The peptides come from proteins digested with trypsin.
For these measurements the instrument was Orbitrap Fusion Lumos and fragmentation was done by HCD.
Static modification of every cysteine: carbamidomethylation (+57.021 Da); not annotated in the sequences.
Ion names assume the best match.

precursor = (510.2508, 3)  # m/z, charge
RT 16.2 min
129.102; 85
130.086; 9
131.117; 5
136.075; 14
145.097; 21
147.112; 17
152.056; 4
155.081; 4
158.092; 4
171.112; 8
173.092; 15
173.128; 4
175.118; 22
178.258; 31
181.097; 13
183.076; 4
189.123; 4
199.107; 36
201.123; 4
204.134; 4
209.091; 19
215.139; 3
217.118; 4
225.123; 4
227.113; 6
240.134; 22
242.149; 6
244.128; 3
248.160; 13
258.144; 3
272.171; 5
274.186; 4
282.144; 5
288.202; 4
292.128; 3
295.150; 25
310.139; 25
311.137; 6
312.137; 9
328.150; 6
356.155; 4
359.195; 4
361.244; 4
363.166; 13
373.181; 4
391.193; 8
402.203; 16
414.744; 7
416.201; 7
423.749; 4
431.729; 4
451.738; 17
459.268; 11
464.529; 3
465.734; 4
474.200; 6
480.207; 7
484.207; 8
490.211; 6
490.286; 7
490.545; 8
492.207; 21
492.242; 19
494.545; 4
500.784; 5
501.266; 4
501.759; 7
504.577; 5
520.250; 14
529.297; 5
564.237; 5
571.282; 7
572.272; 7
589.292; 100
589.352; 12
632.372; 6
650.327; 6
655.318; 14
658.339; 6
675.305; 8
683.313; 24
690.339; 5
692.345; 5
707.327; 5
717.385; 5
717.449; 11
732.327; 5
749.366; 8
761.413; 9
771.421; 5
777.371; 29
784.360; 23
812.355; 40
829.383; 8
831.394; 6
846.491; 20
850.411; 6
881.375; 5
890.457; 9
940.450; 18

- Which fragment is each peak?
  175.118,y1
391.193,y3
492.242,y4
589.292,y5
295.150,y5 2+
717.385,y6
359.195,y6 2+
373.181,b3
520.250,b4
683.313,b5
812.355,b6
940.450,b7
158.092,y1-NH3
571.282,y5-H2O
227.113,b2-NH3
356.155,b3-NH3
655.318,a5
784.360,a6
504.577,p-NH3 3+
136.075,Imm-Y

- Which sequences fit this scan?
  SREFYEKPTSER (99%)

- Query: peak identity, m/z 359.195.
  mz=359.195; ion=y6 2+; description=the last 6 residues (KPTSER), charge 2+

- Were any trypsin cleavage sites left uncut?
  1 missed, following R2.

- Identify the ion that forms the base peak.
  That's y5 at m/z 589.292, in other words the last 5 residues (PTSER), charge 1+.